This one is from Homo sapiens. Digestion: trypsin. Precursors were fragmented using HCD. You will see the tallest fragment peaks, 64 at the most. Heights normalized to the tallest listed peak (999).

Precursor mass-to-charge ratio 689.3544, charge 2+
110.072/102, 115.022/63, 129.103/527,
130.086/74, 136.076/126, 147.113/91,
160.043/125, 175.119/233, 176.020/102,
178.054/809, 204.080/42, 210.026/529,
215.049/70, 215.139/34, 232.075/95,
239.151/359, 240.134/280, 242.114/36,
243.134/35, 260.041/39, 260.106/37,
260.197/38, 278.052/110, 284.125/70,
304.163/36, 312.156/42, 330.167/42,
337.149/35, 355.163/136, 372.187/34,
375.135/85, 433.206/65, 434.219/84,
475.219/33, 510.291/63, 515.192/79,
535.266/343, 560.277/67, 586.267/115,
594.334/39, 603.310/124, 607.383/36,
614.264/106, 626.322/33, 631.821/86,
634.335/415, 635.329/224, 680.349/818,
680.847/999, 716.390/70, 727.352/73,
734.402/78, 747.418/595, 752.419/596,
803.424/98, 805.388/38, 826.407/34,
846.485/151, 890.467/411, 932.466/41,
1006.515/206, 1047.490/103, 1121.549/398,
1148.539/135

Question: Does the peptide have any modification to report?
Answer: Yes, list carbamidomethylation on C4 and carbamidomethylation on C9.

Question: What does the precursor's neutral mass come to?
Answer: M = (m/z − 1.00728) × 2 = 1376.694 Da.

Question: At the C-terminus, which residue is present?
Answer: Arginine, R.

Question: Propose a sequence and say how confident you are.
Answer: QKDC[Carbamidomethyl]VIVTC[Carbamidomethyl]VR (99%)

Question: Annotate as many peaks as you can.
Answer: y1 (175.119); b2-H2O (239.151); b2-NH3 (240.134); int C[Carbamidomethyl]V (260.106); b3-NH3 (355.163); b3 (372.187); int DC[Carbamidomethyl]V (375.135); y3 (434.219); b4-NH3 (515.192); y4 (535.266); b5-NH3 (614.264); y5 (634.335); precursor-H2O²⁺ (680.349); precursor-NH3²⁺ (680.847); b6-NH3 (727.352); y6 (747.418); b7-NH3 (826.407); y7 (846.485); y8 (1006.515); y9 (1121.549)

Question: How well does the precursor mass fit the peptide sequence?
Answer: Error +2.8 ppm vs. calculated m/z 689.3525.